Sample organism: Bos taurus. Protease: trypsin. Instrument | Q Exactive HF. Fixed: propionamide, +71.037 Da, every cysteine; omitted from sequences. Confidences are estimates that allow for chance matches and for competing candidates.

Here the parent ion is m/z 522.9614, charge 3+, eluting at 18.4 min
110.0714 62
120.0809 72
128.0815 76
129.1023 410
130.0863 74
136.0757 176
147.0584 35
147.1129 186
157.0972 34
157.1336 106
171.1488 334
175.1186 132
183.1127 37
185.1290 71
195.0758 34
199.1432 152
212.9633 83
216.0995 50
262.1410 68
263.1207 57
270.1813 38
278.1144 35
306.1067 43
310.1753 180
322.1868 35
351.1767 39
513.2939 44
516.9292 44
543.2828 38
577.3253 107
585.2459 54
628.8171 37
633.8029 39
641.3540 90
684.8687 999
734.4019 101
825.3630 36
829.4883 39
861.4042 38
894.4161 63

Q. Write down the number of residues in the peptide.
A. A total of 14 residues.

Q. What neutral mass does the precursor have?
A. In daltons, 1565.862, from (m/z − 1.00728) × 3.

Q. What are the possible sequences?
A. VVSQQQVVRPAAER
Probability: 0.99
Alternative assignments: none found

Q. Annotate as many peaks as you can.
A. 175.1186 -> y1+ +R | 543.2828 -> y5+ | 513.2939 -> y9++ | 577.3253 -> y10++ +Q | 641.3540 -> y11++ +Q | 684.8687 -> y12++ +S | 734.4019 -> y13++ +V | 199.1432 -> b2+ +VV | 171.1488 -> a2+

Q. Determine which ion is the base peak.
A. At m/z 684.8687 the ion is y12++, which denotes the last 12 residues (SQQQVVRPAAER), charge 2+.

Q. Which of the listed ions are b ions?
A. b2.

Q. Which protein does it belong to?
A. Ubiquitin carboxyl-terminal hydrolase 10 (USP10, A5PJS6), residues 774 to 787.

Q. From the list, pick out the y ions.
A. y1, y5, y9, y10, y11, y12 and y13.